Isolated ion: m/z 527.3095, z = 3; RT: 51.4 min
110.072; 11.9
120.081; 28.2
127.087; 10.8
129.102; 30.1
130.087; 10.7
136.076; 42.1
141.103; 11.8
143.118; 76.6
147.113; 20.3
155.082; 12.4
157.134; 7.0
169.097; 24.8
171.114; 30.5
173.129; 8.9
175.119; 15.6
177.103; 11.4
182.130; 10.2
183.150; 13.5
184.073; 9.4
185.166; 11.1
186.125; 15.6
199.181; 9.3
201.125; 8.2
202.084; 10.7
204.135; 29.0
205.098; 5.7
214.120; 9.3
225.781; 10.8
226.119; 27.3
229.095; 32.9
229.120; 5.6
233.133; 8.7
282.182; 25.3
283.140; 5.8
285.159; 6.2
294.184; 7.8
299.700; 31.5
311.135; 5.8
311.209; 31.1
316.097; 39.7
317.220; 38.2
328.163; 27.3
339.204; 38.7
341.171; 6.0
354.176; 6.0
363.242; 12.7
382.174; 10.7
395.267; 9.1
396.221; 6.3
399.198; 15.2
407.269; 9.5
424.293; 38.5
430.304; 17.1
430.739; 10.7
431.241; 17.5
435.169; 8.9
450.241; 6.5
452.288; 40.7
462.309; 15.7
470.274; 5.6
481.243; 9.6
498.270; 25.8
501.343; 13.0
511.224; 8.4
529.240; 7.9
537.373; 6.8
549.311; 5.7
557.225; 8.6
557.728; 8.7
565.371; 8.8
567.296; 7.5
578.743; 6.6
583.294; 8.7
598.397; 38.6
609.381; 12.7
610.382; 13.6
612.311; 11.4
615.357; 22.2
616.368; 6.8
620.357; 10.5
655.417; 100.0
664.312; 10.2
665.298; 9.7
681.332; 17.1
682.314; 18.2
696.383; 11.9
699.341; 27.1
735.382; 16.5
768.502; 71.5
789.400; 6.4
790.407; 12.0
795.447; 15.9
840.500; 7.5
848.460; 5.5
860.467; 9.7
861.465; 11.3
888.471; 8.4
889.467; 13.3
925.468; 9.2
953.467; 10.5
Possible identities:
1. AVNNVNSIIGPALIGK (almost certain)
Mods: none | Calculated monoisotopic mass: 1578.9093 Da | Cleavages seen: 14 of 15 | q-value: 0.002 | Stretches of unproven order: A1-V2
Peak assignments:
ion	m/z
y(1) +K	147.113
y(2) +G	204.135
y(3) +I	317.220
y(4) +L	430.304
y(5) +A	501.343
y(6) +P	598.397
y(6)++	299.700
y(7) +G	655.417
y(8) +I	768.502
b(2) +AV	171.114
b(3) +N	285.159
b(4) +N	399.198
b(5) +V	498.270
b(6) +N	612.311
b(7) +S	699.341
y(1)-H2O	129.102
y(1)-NH3	130.087
y(2)-H2O	186.125
b(4)-NH3	382.174
b(5)-NH3	481.243
b(7)-H2O	681.332
b(7)-NH3	682.314
a(2)	143.118
a(5)	470.274
int. GPA	226.119
int. PAL	282.182
int. VNN	328.163
int. IGPA	339.204
int. PALI	395.267
int. PALIG	452.288

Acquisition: Proteins were digested with trypsin. Ion dissociation was performed by HCD.